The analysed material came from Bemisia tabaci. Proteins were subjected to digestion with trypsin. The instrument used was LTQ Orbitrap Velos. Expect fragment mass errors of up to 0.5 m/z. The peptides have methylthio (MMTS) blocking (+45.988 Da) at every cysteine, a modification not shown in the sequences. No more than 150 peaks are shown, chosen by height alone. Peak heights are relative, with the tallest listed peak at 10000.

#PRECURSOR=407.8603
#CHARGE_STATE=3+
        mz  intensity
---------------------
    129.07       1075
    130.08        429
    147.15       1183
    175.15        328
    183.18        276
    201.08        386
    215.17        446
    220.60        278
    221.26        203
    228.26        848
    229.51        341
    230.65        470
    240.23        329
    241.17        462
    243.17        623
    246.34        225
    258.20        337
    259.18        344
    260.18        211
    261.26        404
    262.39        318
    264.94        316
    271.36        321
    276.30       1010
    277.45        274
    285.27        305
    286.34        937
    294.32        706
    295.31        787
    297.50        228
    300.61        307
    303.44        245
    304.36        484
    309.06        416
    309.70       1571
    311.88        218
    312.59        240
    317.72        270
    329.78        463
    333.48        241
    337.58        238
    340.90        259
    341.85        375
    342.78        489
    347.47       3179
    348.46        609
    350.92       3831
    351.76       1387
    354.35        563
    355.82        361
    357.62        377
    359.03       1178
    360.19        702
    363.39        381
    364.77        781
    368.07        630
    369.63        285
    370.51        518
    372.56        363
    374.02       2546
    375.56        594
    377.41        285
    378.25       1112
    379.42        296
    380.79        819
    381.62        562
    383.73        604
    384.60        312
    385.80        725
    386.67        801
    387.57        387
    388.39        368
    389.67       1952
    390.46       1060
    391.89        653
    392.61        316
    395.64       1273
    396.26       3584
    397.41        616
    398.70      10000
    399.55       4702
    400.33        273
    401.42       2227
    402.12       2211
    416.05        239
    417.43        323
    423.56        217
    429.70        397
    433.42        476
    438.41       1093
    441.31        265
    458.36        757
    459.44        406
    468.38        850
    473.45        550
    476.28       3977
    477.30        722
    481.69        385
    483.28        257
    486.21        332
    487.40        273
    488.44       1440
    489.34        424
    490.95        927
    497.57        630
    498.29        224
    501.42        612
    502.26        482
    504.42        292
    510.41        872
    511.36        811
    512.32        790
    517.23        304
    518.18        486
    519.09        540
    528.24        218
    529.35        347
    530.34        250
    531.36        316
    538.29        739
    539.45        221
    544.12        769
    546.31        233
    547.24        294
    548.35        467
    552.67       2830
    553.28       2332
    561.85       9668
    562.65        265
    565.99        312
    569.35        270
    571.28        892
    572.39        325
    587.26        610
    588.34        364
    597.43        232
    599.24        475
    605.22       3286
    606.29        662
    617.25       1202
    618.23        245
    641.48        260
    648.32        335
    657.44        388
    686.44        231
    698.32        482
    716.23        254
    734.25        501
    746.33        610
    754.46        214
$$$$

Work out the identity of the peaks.
147.15 [y1 +K]; 276.30 [y2 +E]; 347.47 [y3 +A]; 476.28 [y4 +E]; 605.22 [y5 +E]; 561.85 [y9(2+)]; 228.26 [b2 +VK]; 488.44 [b4 +EM]; 617.25 [b5 +E]; 746.33 [b6 +E]; 374.02 [b6(2+)]; 438.41 [b7(2+) +E]; 129.07 [y1-H2O]; 402.12 [precursor-H2O(3+)]; 477.30 [y4 M+1]; 489.34 [b4 M+1]; 606.29 [y5 M+1]; 618.23 [b5 M+1]

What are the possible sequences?
* VKEMEEEAEK | 0.99

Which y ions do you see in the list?
y1, y2, y3, y4, y5 and y9.

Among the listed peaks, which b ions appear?
b2, b4, b5, b6 and b7.

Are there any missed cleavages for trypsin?
The chain stayed uncut after K2, which makes 1.